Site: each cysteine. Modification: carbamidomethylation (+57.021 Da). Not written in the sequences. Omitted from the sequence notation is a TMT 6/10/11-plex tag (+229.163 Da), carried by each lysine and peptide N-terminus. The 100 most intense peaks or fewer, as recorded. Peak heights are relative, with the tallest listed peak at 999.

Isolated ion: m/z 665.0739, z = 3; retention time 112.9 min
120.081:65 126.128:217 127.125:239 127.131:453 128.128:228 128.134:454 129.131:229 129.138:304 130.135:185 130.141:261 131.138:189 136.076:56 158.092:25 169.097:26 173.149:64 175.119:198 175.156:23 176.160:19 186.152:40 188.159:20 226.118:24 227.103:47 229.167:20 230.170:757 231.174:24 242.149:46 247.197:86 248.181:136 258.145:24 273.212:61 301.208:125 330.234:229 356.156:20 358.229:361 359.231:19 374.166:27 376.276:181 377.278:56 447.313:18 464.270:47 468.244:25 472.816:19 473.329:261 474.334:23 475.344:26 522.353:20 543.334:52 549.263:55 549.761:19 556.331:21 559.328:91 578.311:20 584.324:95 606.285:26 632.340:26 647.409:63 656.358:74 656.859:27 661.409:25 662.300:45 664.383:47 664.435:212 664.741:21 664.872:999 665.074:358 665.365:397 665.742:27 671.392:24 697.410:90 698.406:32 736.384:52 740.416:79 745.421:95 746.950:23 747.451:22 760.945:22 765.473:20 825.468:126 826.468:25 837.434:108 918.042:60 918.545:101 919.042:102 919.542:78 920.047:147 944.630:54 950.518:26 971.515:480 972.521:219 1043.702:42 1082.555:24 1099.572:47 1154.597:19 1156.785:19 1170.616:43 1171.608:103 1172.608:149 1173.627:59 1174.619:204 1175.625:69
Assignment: AYGGSATIVNKPK
Confidence: high, 99%
Modifications: only the fixed ones; Monoisotopic mass: 1992.1976 Da; Intensity explained: 45%; Protein match: Transmembrane and coiled-coil domain protein 3 (TMCC3, Q9ULS5); Residues: 238-250; Order taken from the database: S5-A6, N10-K11
Fragment assignments: 230.170 [whole tag] | 128.134 [reporter ion] | 127.131 [reporter ion] | 665.074 [parent+++] | 129.138 [reporter ion] | 130.141 [reporter ion] | 473.329 [y2] | 127.125 [reporter ion] | 129.131 [reporter ion] | 128.128 [reporter ion] | 126.128 [reporter ion] | 131.138 [reporter ion] | 130.135 [reporter ion] | 376.276 [y1] | 301.208 [b1] | 837.434 [b7] | 273.212 [a1] | 136.076 [Imm-Y] | 377.278 [y1 13C] | 944.630 [y4] | 736.384 [b6] | 464.270 [b2] | 1043.702 [y5] | 950.518 [b8] | 231.174 [whole tag 13C] | 474.334 [y2 13C] | 760.945 [b11++] | 765.473 [y11++] | 522.353 [y5++] | 578.311 [b4] | 472.816 [y4++] | 1156.785 [y6]

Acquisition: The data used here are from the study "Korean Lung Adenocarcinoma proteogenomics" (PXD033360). Organism: Homo sapiens. The sample: material: lung tissue; clinical group: never-smoker lung adenocarcinoma without EGFR or ALK alteration; extract: tryptic peptides, high-pH reversed-phase fraction, global proteome; fraction: 21. Cleaved with trypsin. MS/MS on Q Exactive, fragmentation by HCD.